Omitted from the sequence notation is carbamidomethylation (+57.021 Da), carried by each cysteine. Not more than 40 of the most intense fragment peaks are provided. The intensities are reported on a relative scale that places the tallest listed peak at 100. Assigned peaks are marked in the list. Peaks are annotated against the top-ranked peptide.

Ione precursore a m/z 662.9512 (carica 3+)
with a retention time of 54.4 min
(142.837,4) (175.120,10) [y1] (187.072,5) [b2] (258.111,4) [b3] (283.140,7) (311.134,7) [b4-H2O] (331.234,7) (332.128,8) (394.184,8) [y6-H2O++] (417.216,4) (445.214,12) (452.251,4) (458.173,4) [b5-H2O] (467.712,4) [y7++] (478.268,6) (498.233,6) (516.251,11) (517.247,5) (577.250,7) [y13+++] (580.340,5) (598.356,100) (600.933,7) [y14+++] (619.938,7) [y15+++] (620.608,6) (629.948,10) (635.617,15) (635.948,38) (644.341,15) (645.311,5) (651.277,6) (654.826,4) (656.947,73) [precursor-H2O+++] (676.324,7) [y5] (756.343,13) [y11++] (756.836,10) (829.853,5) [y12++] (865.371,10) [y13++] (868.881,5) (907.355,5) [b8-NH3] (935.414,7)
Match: EGAAM[Oxidation]YREEEEEEKDR [fairly high]
Modifications: oxidation on M5; Formula: C79H123N23O35S; Cleavages seen: 8 of 15; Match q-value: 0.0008; From protein: RNA polymerase-associated protein LEO1 (LEO1, P38439); Residues: 431-446; Residues whose order the peaks leave open: Y6-E9, E12-D15

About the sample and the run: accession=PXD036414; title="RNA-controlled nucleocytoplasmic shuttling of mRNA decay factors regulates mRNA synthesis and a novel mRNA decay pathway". organism=Saccharomyces cerevisiae. Conditions of this sample: treatment: anti-FLAG pull-down (bait Xrn1-FLAG); extract: SDS-PAGE in-gel tryptic digest. Cleavage enzyme: trypsin. Mass spectrometer Q Exactive, fragmentation HCD.